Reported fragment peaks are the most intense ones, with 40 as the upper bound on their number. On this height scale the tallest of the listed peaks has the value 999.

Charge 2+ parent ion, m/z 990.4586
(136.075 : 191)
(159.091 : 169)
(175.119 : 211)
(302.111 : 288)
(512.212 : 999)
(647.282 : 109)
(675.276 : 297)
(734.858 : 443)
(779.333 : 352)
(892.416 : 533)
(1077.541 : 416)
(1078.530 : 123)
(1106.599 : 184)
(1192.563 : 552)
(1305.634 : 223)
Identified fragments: {"136.075": "Y immonium", "159.091": "W immonium", "175.119": "y1", "302.111": "WD internal", "512.212": "b4", "647.282": "a5", "675.276": "b5", "734.858": "y12++", "779.333": "y6", "892.416": "y7", "1077.541": "y9", "1192.563": "y10", "1305.634": "y11"}
Peptide: (-17.03)-QVWDYLDGKLTENEMR
Probability correct: 90%
Mods: cyclisation to pyroglutamate on the N-terminus | Chemical formula: C87H130N22O29S | Monoisotopic mass: 1978.9095 Da | Precursor mass error: -3.4 ppm | Share of listed intensity explained: 94% | Bond coverage: 7 of 15 | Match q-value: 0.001 | Protein: tRNA dimethylallyltransferase (miaA, Q88DD2) | Location: 259-274 | Taxon: Pseudomonas putida | Order not fixed by the main ion series: Q1-D4, G8-K9, T11-M15

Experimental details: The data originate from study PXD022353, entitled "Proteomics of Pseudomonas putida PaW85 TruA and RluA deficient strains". This sample is of Pseudomonas putida KT2440 origin. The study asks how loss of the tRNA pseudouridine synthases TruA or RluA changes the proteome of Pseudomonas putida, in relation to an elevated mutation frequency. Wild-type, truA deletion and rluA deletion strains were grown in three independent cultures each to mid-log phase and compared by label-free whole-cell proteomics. Conditions of this sample: strain: PaW85 (KT2440 isogenic); material: whole cells; genotype: truA deletion; medium: M9 glucose + casamino acids; time: mid-log phase. Proteins were subjected to digestion with trypsin. Source instrument: LTQ Orbitrap XL.